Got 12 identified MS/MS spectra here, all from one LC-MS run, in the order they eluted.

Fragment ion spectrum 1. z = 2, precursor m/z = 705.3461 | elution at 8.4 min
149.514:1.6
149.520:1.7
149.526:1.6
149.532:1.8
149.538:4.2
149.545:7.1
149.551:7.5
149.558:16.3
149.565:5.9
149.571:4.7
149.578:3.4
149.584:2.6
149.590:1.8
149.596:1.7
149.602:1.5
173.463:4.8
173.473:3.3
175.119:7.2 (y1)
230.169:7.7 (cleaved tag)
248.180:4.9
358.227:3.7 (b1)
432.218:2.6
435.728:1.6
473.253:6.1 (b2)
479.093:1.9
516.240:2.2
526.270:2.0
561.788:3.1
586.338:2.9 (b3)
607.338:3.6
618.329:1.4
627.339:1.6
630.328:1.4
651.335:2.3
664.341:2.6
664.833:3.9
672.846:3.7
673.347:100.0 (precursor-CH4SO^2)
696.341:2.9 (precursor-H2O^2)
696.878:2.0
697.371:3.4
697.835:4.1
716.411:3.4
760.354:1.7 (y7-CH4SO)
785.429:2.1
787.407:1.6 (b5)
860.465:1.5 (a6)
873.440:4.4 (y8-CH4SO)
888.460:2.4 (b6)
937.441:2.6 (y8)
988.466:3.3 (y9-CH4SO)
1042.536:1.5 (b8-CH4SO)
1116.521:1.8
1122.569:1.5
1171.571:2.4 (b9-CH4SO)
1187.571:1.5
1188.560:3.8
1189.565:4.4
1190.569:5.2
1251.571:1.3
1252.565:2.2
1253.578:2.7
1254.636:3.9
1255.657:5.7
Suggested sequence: [+229.1629]-QDISNTM[+15.9949]AER
Match confidence: good, 90%
Could also be: none found
Calculated monoisotopic mass: 1408.6819 Da
Explained intensity: 49%
Protein's organism: Chaetomium thermophilum

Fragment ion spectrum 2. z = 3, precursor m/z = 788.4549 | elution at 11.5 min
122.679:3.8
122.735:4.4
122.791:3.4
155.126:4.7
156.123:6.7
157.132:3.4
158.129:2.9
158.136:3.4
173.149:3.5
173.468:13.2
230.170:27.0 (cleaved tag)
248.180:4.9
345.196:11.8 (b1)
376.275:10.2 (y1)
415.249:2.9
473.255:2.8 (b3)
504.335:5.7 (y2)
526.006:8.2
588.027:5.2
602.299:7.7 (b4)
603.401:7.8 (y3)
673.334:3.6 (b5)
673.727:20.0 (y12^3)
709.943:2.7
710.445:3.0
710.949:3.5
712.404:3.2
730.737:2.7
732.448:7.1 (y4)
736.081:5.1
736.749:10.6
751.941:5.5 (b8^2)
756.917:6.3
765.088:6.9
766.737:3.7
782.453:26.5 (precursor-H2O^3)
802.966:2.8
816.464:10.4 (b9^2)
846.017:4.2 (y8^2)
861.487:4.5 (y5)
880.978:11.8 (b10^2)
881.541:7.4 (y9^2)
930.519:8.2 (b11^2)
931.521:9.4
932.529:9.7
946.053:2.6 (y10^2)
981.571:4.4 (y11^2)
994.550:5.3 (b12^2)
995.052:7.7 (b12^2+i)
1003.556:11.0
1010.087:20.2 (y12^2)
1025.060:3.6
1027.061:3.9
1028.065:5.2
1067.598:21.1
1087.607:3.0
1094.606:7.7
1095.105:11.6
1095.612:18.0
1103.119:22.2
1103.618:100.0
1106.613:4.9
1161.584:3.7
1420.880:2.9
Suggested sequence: [+229.1629]-DGAEADK[+229.1629]K[+229.1629]EEVQK[+229.1629]
Match confidence: firm, 99%
Could also be: none found
Calculated monoisotopic mass: 2362.3515 Da
Explained intensity: 38%
Protein's organism: Chaetomium thermophilum

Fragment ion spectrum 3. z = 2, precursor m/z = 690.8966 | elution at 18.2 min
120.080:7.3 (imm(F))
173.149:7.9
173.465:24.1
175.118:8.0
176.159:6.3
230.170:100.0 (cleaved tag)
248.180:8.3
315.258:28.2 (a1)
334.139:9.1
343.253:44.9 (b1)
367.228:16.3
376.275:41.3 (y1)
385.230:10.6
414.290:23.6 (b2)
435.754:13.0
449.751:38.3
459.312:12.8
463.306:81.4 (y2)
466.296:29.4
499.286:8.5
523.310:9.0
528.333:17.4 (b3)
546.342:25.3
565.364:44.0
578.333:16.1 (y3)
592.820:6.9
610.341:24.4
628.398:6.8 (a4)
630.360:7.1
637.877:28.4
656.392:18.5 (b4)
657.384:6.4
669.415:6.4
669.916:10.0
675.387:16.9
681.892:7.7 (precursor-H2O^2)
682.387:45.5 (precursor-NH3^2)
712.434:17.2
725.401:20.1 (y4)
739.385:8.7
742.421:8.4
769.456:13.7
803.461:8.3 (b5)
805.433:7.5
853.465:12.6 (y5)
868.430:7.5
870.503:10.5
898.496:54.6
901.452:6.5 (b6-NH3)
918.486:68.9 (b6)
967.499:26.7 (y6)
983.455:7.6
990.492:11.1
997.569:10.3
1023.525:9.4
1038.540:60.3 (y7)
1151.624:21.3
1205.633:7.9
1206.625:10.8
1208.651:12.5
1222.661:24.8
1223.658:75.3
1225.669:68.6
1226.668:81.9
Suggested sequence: [+229.1629]-IANQFDSK[+229.1629]
Match confidence: firm, 99%
Could also be: none found
Calculated monoisotopic mass: 1379.7815 Da
Explained intensity: 43%
Protein's organism: Chaetomium thermophilum

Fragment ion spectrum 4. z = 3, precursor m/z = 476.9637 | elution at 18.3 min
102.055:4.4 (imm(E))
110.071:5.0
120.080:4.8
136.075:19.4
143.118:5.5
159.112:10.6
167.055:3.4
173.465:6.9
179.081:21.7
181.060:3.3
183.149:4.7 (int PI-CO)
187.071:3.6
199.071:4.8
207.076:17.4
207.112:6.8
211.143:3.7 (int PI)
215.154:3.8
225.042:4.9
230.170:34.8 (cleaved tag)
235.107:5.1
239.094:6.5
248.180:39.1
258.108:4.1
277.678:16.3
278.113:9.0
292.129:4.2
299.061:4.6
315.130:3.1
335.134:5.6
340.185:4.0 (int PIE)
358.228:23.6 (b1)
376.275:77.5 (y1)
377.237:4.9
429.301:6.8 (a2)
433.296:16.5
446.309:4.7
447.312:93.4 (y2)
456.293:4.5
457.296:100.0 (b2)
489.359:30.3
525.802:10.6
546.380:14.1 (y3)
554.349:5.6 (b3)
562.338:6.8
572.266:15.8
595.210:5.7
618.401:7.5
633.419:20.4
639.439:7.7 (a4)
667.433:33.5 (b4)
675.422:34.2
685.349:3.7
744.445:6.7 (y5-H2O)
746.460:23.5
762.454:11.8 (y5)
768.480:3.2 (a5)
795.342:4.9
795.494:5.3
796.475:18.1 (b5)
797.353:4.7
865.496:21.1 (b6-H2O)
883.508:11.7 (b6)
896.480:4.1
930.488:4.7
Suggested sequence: [+229.1629]-QVPIESVAK[+229.1629]
Match confidence: firm, 99%
Could also be: none found
Calculated monoisotopic mass: 1427.8754 Da
Explained intensity: 53%
Protein's organism: Chaetomium thermophilum

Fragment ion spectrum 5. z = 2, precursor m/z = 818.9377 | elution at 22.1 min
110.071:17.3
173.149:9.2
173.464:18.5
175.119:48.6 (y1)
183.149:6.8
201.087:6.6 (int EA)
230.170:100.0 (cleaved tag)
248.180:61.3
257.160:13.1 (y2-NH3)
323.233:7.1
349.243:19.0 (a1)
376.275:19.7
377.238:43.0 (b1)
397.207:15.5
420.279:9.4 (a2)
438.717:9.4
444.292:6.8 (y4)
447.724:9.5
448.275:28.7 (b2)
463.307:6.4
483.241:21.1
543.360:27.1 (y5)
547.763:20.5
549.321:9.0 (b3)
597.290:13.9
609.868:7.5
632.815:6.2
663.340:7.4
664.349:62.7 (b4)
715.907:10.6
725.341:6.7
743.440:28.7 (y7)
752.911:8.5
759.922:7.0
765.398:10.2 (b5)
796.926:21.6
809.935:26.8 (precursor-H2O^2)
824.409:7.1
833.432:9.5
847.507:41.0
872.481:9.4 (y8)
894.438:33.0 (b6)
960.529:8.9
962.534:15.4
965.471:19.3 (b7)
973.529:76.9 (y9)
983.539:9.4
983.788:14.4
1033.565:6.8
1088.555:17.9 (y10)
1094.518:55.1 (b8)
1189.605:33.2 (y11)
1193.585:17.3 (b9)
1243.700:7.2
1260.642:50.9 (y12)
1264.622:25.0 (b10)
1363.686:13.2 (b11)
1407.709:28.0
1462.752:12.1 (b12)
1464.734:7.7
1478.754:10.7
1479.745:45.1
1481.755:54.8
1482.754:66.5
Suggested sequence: [+229.1629]-FATDTEAEVAVVR
Match confidence: firm, 99%
Could also be: none found
Calculated monoisotopic mass: 1635.8671 Da
Explained intensity: 55%
Protein's organism: Chaetomium thermophilum

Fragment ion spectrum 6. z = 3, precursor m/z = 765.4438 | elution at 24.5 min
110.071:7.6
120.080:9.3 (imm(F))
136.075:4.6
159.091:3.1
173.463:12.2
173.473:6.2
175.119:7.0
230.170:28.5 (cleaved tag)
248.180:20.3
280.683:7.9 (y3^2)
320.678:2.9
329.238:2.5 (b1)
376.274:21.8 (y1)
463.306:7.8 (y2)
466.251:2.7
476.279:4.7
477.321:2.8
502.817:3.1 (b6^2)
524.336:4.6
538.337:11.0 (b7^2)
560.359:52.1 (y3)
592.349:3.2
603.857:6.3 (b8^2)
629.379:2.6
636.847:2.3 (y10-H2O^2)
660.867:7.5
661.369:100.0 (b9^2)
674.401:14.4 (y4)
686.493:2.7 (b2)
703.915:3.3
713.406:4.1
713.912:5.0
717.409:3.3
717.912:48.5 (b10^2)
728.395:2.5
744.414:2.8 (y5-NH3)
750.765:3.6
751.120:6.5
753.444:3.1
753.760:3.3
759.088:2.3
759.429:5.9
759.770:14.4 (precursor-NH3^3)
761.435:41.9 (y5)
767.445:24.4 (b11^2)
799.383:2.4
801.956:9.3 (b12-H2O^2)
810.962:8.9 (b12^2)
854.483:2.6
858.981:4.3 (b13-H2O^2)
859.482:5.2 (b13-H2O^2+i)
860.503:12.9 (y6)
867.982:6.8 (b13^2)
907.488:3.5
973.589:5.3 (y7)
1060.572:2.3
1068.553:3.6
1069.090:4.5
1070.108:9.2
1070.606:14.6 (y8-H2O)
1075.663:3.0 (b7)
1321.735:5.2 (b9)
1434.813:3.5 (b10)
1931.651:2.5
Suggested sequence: [+229.1629]-VK[+229.1629]GFGGAMDLVSNPSK[+229.1629]
Match confidence: firm, 99%
Could also be: none found
Calculated monoisotopic mass: 2293.3073 Da
Explained intensity: 74%
Protein's organism: Chaetomium thermophilum

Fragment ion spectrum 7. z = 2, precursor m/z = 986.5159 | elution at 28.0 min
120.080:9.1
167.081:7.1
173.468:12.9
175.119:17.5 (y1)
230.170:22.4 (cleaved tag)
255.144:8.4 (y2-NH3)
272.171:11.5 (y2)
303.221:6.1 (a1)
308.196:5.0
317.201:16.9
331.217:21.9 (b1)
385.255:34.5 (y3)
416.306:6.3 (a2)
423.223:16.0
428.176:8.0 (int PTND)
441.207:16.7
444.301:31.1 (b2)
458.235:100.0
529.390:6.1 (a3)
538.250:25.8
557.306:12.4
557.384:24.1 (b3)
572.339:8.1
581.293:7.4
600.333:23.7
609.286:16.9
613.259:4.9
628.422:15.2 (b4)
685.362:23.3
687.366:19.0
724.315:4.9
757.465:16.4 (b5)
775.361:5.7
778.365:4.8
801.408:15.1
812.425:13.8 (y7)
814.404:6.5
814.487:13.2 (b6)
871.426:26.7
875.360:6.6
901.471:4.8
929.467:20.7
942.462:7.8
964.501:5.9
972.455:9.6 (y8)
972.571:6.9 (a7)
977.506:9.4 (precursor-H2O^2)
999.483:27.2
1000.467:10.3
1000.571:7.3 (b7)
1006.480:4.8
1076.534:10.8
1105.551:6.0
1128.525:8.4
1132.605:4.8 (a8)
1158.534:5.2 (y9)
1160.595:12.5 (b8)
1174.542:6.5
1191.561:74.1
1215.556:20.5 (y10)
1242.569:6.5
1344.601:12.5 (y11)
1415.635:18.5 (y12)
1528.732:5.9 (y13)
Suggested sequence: [+229.1629]-TLIAEGWC[+57.0215]PTNDLPR
Match confidence: good, 90%
Could also be: none found
Calculated monoisotopic mass: 1971.0087 Da
Explained intensity: 39%
Protein's organism: Chaetomium thermophilum

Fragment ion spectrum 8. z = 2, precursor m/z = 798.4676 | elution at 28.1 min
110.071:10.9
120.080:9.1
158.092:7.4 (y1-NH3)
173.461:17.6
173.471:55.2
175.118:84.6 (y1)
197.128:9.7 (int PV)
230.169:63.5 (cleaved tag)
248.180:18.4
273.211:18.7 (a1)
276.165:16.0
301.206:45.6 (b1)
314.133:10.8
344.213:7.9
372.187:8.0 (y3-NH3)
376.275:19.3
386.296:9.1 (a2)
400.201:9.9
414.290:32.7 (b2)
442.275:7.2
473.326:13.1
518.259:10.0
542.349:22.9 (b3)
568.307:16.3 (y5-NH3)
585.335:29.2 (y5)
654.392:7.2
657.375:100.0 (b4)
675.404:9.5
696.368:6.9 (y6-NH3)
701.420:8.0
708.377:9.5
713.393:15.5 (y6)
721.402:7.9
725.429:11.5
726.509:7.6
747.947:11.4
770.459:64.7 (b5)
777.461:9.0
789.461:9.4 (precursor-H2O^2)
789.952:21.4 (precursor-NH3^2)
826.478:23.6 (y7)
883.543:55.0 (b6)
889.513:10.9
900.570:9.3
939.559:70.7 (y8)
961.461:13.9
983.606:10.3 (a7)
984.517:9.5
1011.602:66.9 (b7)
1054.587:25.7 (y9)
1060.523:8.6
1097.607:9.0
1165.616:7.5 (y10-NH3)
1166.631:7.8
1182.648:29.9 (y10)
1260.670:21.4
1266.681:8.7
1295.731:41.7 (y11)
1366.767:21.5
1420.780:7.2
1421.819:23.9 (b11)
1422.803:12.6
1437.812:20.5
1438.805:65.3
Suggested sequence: [+229.1629]-ALQDIIQPVVDR
Match confidence: firm, 99%
Could also be: none found
Calculated monoisotopic mass: 1594.9245 Da
Explained intensity: 64%
Protein's organism: Chaetomium thermophilum

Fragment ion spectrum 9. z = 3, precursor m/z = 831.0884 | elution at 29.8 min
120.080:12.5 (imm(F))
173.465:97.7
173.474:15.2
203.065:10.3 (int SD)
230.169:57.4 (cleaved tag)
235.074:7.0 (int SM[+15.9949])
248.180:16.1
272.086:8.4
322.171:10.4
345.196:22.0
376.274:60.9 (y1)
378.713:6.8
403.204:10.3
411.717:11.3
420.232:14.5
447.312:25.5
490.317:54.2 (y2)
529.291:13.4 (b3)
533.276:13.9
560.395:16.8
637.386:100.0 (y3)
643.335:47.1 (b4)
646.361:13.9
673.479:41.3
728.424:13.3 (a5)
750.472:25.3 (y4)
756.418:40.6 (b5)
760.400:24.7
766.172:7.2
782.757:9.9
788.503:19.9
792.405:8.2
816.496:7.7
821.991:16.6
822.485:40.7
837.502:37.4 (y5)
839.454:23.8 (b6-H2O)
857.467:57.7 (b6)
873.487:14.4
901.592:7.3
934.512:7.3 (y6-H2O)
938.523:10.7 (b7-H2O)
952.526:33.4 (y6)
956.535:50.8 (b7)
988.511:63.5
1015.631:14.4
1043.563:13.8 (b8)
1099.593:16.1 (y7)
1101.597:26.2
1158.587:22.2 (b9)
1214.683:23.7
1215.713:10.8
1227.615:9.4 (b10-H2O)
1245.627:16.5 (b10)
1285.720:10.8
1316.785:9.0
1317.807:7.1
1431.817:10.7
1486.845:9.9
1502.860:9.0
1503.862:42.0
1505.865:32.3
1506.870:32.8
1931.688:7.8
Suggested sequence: [+229.1629]-ANNNITVSDSM[+15.9949]FDSLFNK[+229.1629]
Match confidence: firm, 99%
Could also be: none found
Calculated monoisotopic mass: 2490.2466 Da
Explained intensity: 48%
Protein's organism: Chaetomium thermophilum

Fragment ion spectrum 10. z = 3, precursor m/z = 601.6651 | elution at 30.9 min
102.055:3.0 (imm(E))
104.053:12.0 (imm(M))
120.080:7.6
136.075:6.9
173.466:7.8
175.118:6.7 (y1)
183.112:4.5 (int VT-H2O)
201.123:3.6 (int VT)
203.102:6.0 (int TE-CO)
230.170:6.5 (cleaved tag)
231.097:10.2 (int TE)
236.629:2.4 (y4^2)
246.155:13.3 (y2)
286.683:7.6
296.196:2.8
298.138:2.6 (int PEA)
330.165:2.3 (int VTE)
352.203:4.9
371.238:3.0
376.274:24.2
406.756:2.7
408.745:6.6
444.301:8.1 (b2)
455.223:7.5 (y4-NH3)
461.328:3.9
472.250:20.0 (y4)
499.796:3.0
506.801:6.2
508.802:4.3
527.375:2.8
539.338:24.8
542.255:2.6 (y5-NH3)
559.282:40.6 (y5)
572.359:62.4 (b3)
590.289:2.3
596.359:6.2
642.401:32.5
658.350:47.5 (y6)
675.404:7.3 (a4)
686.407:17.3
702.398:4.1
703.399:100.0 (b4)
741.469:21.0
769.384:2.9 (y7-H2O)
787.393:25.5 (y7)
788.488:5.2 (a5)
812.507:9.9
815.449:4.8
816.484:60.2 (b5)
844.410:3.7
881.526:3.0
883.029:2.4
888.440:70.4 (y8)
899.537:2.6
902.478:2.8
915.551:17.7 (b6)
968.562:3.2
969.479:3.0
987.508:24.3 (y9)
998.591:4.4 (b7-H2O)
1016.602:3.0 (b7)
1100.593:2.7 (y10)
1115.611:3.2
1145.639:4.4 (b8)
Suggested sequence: [+229.1629]-TLQMLVTEVSPEAR
Match confidence: firm, 99%
Could also be: none found
Calculated monoisotopic mass: 1801.9811 Da
Explained intensity: 71%
Protein's organism: Chaetomium thermophilum
Further peaks fit a co-eluting peptide: [+229.1629]-IALDVASSEFYK[+229.1629] (3+), giving y1 at 376.274; b3 at 527.375; y2 at 539.338; b4 at 642.401; y3 at 686.407; b5 at 741.469; b6 at 812.507; y4 at 815.449; b7 at 899.537; y5 at 902.478; b9 at 1115.611

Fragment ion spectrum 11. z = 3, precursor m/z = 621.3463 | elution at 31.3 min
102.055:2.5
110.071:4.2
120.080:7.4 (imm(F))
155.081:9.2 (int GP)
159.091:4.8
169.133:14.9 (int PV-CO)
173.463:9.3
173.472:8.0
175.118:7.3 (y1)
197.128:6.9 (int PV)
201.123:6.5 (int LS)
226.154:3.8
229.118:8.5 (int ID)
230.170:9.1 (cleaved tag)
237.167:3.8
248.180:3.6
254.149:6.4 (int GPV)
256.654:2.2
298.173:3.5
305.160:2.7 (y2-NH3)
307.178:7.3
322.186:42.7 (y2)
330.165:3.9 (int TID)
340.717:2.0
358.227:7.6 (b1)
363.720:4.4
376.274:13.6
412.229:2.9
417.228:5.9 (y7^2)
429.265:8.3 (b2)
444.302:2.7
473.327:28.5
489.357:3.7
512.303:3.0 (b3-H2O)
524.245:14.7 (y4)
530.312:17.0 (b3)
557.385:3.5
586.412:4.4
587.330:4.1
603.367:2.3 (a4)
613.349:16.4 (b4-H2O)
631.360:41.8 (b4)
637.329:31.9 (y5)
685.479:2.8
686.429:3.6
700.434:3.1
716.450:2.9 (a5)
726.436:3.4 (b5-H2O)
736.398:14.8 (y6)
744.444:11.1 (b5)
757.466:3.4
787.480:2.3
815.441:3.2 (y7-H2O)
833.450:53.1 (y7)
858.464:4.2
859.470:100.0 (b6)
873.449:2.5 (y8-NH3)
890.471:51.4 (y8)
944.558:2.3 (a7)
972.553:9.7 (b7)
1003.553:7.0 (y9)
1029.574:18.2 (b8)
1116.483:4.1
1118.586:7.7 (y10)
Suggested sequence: [+229.1629]-QATTIDIGPVLSDFR
Match confidence: firm, 99%
Could also be: none found
Calculated monoisotopic mass: 1861.0148 Da
Explained intensity: 79%
Protein's organism: Chaetomium thermophilum

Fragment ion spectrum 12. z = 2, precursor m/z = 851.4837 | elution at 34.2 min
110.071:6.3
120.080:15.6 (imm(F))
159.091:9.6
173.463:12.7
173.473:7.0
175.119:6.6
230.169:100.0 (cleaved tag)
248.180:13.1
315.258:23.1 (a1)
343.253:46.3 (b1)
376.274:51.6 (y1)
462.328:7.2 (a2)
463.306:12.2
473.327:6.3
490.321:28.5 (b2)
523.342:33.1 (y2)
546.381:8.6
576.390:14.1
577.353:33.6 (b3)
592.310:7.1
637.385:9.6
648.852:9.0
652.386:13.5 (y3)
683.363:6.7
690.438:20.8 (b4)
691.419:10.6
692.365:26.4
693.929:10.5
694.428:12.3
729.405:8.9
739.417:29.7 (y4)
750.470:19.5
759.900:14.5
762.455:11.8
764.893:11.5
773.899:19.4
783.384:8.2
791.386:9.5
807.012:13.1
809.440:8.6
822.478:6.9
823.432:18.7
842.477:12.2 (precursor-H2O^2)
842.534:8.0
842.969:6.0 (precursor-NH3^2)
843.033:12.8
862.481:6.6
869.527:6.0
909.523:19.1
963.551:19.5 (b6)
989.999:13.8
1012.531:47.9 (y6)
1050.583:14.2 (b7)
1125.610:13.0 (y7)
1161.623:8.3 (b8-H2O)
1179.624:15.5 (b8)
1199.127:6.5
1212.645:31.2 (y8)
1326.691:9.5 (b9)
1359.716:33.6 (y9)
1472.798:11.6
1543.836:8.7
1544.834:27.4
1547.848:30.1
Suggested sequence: [+229.1629]-LFSIC[+57.0215]LSEFK[+229.1629]
Match confidence: firm, 99%
Could also be: none found
Calculated monoisotopic mass: 1700.9577 Da
Explained intensity: 56%
Protein's organism: Chaetomium thermophilum

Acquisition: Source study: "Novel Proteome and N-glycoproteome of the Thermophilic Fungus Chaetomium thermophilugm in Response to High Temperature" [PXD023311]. The specimen is from Thermochaetoides thermophila. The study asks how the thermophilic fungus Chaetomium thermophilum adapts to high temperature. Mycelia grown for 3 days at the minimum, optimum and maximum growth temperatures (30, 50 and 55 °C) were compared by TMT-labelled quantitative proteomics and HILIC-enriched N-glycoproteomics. Experimental condition: strain: CGMCC 3.17990; material: mycelium; medium: CCM medium; time: 3 days growth; temperature: 30, 50 and 55 °C mixed in one TMT set; fraction: 6. The proteins had been digested by trypsin. Data were collected with HCD fragmentation on Q Exactive Plus.